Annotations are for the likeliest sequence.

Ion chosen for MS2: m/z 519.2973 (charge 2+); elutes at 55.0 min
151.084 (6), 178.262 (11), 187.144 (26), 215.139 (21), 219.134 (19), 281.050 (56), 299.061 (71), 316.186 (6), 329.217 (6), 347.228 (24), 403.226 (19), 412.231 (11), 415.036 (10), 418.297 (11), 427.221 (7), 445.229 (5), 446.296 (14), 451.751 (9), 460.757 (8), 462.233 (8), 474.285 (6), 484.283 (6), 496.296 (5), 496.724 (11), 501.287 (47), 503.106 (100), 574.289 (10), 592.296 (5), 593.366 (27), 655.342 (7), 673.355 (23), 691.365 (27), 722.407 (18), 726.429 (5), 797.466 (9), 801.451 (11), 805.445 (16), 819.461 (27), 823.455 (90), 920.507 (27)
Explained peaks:
ion	m/z
y2 +TV	219.134
y3 +K	347.228
y4 +V	446.296
y5 +F	593.366
y6 +E	722.407
y7 +T	823.455
y7²⁺	412.231
b2 +TL	215.139
b3 +T	316.186
b4 +E	445.229
b5 +F	592.296
b6 +V	691.365
b7 +K	819.461
b8 +T	920.507
b8²⁺	460.757
y3-H2O	329.217
y7-H2O	805.445
y7-H2O²⁺	403.226
b4-H2O	427.221
b5-H2O	574.289
b6-H2O	673.355
b7-H2O	801.451
b8-H2O²⁺	451.751
a2	187.144
Best candidate: TLTEFVKTV (confidence 99%)
Modifications: none | Calculated monoisotopic mass: 1036.5805 Da | Mass error: -0.4 ppm | Explained intensity: 55% | Bond coverage: 7 of 8 | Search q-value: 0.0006 | From protein: Adhesion G protein-coupled receptor L4 (ADGRL4, Q9HBW9) | Organism: Homo sapiens | Neutral mass: 1036.580 Da | Residues the ladder does not order: T1-L2

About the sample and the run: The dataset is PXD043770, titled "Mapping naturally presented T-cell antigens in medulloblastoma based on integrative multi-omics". Sample source (organism): Homo sapiens. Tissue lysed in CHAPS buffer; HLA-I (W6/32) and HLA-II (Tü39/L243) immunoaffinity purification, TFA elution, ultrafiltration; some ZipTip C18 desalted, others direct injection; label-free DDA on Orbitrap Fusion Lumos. Sample conditions: material: brain tumor tissue; clinical group: medulloblastoma; extract: HLA class I immunoprecipitation (W6/32). The peptides under study were measured in the absence of a protease digestion step. Spectra were recorded on Orbitrap Fusion Lumos using CID fragmentation.